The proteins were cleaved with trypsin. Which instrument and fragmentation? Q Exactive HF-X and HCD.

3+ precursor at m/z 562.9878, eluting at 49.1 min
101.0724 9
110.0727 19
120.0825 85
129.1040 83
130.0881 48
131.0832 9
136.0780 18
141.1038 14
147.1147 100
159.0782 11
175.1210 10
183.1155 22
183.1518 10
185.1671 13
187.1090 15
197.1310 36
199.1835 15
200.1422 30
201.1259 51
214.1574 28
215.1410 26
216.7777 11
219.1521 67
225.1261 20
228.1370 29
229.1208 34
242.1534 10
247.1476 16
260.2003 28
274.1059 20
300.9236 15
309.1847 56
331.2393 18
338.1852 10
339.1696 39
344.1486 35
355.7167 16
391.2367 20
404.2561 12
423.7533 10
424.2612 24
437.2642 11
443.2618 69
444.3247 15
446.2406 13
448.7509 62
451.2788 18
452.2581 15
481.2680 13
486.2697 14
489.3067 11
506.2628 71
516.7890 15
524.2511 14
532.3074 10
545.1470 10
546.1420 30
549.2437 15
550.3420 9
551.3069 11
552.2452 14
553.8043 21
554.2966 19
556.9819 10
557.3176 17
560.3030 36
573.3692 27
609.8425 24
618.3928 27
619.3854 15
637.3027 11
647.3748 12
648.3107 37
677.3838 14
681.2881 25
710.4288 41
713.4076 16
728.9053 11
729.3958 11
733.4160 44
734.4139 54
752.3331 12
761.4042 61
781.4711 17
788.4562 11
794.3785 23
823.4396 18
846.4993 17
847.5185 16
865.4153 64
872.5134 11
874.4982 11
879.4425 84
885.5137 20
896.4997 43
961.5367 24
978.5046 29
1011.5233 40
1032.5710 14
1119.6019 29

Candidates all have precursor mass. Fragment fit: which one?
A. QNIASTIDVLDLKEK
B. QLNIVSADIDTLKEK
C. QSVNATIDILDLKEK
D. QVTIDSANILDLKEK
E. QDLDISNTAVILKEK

The answer is B.

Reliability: 0.99
Annotation: y1 at 147.11, y1-H2O at 129.10, y1-NH3 at 130.09, y6 at 733.42, b3-NH3 at 339.17, y10 2+ at 560.30, int. DID at 344.15, y10 at 1119.60, a2 at 214.16, y5 at 618.39, y11 2+ at 609.84, y8 at 961.54, b2-NH3 at 225.13, int. SAD at 274.11, b4-H2O at 451.28, b8-H2O at 823.44, prec-NH3 3+ at 557.32, y7 at 846.50, y9 2+ at 516.79, b4-NH3 at 452.26, y9 at 1032.57, y8 2+ at 481.27, y3 at 404.26, y10-H2O 2+ at 551.31, b2 at 242.15, y7 2+ at 423.75, prec-H2O 3+ at 556.98, b3-H2O at 338.19, b5-H2O at 550.34, a1 at 101.07